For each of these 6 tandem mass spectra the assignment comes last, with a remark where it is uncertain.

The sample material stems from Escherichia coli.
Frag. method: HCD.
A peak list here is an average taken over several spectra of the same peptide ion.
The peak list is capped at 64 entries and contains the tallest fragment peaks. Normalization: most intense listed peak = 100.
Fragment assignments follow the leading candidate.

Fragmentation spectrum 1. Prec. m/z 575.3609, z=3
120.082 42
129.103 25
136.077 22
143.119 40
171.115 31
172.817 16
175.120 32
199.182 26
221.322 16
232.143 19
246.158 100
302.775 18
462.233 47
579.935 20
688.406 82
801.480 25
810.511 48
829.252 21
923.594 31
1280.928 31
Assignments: y_2 at 246.158, y_6 at 688.406, b_7 at 810.511, y_4 at 462.233, internal-GI-CO at 143.119, y_1 at 175.120, internal-GI at 171.115, b_8 at 923.594, y_7 at 801.480
Assignment: (+57.02)-KVIILEGILLLTDAR
Chance of being right: 0.40
Not ruled out: KVIILE(+57.02)GILLLTDAR [0.40]; K(+57.02)VIILEGILLLTDAR [0.10]
Localization is not certain.
Protein: Uridine kinase (udk, P0A8F4)

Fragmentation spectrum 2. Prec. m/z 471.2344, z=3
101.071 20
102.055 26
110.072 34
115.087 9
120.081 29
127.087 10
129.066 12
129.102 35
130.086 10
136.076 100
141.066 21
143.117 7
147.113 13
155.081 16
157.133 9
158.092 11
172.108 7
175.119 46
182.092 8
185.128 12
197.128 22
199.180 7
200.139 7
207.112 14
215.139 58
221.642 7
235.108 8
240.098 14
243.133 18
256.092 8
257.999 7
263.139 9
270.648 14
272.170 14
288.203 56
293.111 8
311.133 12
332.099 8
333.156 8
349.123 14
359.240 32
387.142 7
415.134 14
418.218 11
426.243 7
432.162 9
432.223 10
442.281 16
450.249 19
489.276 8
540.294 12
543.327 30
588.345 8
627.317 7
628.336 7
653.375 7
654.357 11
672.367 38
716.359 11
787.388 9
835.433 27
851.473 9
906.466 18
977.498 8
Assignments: imm. Y at 136.076, a_2 at 215.139, y_2 at 288.203, y_1 at 175.119, y_6-CH4SO at 672.367, y_3 at 359.240, y_5-CH4SO at 543.327, y_7-CH4SO at 835.433, imm. E at 102.055, imm. Q at 101.071, b_2 at 243.133, y_8-CH4SO at 906.466, y_4-H2O at 442.281, y_1-NH3 at 158.092, b_7-H2O at 787.388, y_9-CH4SO at 977.498, y_4-H2O^2+ at 221.642
Assignment: LEQAAYEM(+15.99)TALR
Chance of being right: 0.90
Not ruled out: none found
Calculated mass: 1410.6813 Da | Cleavages seen: 4 of 11 | Protein: Probable protein adenylyltransferase Fic (fic, P20605)

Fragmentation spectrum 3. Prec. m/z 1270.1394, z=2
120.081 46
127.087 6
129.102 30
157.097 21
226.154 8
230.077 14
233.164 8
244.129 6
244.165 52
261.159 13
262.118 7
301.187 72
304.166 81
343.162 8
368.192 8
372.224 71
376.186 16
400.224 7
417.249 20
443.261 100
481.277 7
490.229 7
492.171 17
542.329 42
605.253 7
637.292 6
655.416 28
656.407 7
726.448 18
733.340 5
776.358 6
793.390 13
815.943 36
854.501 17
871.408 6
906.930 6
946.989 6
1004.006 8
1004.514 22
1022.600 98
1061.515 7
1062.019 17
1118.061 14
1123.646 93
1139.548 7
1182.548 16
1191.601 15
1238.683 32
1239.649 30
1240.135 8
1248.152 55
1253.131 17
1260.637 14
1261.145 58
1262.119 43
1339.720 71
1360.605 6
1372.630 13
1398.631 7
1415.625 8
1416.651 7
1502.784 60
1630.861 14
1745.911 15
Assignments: y_5 at 443.261, y_12 at 1022.600, y_13 at 1123.646, y_3 at 301.187, y_4 at 372.224, y_15 at 1339.720, y_16 at 1502.784, y_2 at 244.165, imm. F at 120.081, y_6 at 542.329, y_17^2+ at 815.943, y_14 at 1238.683, y_1-H2O at 129.102, y_7 at 655.416, y_8 at 726.448, y_10 at 854.501, b_9-H2O at 1182.548, y_18 at 1745.911, b_2 at 261.159, internal-PAGAA at 368.192, a_2 at 233.164, y_2-H2O at 226.154, y_20^2+ at 1004.006, internal-NF at 262.118, b_11-H2O at 1398.631, internal-PAGAAL at 481.277, b_22-H2O^2+ at 1139.548, b_6-H2O at 776.358, y_19^2+ at 946.989, internal-DK at 244.129
Assignment: LFID(+43.99)NFDKYTDTPAGAALVAAGPK
Chance of being right: 0.99
Not ruled out: none found
Calculated mass: 2538.2642 Da | Cleavages seen: 18 of 23 | Protein: Phosphoenolpyruvate carboxykinase (ATP) (pckA, P22259)

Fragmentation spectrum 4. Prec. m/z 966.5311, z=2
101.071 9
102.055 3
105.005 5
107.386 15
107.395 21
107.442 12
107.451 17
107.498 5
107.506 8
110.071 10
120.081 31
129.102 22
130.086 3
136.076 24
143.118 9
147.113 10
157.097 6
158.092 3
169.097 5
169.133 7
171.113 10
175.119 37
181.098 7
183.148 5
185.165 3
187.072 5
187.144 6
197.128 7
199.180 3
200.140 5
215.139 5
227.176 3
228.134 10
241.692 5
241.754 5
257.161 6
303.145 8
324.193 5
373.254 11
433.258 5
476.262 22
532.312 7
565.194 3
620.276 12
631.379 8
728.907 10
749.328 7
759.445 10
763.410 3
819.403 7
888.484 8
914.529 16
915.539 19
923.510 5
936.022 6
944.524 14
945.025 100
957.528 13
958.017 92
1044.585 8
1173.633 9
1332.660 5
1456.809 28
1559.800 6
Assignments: precursor-NH3^2+ at 958.017, y_1 at 175.119, y_14 at 1456.809, imm. Y at 136.076, b_3 at 476.262, precursor-H2O^2+ at 957.528, y_3 at 373.254, y_14^2+ at 728.907, y_7 at 759.445, b_10 at 1173.633, b_9 at 1044.585, y_8 at 888.484, b_14 at 1559.800, y_2-NH3 at 257.161, y_1-NH3 at 158.092, imm. E at 102.055
Assignment: LYR(+43.01)PGTSILEVTGEVVR
Chance of being right: 0.90
Not ruled out: none found
Calculated mass: 1931.0476 Da | Cleavages seen: 5 of 16 | Protein: Xaa-Pro aminopeptidase (pepP, P15034)

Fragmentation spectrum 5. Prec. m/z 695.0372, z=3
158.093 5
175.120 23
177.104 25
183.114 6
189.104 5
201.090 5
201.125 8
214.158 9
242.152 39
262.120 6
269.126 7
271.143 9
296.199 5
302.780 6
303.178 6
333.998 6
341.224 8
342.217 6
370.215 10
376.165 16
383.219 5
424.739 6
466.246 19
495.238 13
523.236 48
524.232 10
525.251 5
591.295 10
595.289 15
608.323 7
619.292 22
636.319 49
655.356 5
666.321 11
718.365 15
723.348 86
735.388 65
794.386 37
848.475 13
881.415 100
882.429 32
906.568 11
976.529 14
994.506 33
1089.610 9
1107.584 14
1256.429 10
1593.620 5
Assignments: y_8 at 881.415, y_6 at 723.348, b_6 at 735.388, b_5 at 636.319, b_4 at 523.236, internal-LQ at 242.152, y_7 at 794.386, y_9 at 994.506, y_8 isotope at 882.429, a_1 at 177.104, y_1 at 175.120, b_5-NH3 at 619.292, y_3 at 466.246, b_3 at 376.165, y_4 at 595.289, b_6-NH3 at 718.365, b_8 at 976.529, y_10 at 1107.584, a_4 at 495.238, b_7 at 848.475, y_5 at 666.321, b_4 isotope at 524.232, b_9 at 1089.610, internal-LQ-CO at 214.158, internal-VLQ at 341.224, internal-LS at 201.125, a_5 at 608.323, internal-LS-H2O at 183.114, b_2 at 262.120, y_2 at 303.178, internal-AE at 201.090, y_1-NH3 at 158.093
Assignment: (+57.02)-FGNFLVLQLLSAGAEYQR
Chance of being right: 0.99
Not ruled out: none found
Calculated mass: 2082.0898 Da | Cleavages seen: 16 of 17 | Protein: Ribosomal RNA large subunit methyltransferase I (rlmI, P75876)

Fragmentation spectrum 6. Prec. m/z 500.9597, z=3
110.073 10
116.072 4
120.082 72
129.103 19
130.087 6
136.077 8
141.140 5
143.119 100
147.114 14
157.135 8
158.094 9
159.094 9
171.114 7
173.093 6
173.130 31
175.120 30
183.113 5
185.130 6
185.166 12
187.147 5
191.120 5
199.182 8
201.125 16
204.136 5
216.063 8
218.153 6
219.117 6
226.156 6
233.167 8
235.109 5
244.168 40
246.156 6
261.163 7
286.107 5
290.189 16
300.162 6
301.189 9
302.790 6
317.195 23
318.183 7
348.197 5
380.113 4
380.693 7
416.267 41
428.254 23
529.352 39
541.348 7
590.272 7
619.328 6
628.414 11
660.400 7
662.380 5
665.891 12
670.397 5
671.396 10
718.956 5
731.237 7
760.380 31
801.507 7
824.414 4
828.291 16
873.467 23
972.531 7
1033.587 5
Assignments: a_1 at 143.119, imm. F at 120.082, y_4 at 416.267, y_5 at 529.352, b_6 at 760.380, y_1 at 175.120, b_7 at 873.467, y_3 at 317.195, y_12^2+ at 665.891, y_6 at 628.414, y_1-NH3 at 158.094, b_8 at 972.531, b_6^2+ at 380.693, b_1 at 171.114, y_3-NH3 at 300.162, y_2 at 246.156
Assignment: (+57.02)-IGNRFDLVLVAAR
Chance of being right: 0.85
Not ruled out: IGNRFD(+57.02)LVLVAAR [0.15]
Localization is not certain.
Calculated mass: 1499.8572 Da | Cleavages seen: 8 of 12 | Protein: DNA-directed RNA polymerase subunit omega (rpoZ, P0A800)